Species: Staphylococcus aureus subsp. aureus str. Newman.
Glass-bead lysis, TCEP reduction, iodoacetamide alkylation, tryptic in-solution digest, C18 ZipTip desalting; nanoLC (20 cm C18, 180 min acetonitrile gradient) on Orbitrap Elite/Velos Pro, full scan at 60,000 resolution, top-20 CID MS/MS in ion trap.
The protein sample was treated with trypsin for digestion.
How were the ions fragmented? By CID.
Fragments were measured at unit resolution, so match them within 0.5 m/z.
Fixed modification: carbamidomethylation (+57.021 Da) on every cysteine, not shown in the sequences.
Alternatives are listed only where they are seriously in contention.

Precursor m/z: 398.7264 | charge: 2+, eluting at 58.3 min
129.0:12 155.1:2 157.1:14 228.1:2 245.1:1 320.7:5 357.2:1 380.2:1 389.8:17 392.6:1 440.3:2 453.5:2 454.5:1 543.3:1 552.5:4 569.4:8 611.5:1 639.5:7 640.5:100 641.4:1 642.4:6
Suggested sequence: GVAEWVK(+8)
Probability correct: 0.99
Alternative assignments: none
Modifications: a heavy SILAC label on K7; Mass error: +1.5 ppm; Bonds covered: 5 of 6; Order taken from the database: G1-V2
Fragment matches:
440.3,y3
569.4,y4
640.5,y5
320.7,y5++
157.1,b2
228.1,b3
357.2,b4
543.3,b5
642.4,b6
552.5,y4-NH3
129.0,a2
389.8,p-H2O++
641.4,y5 isotope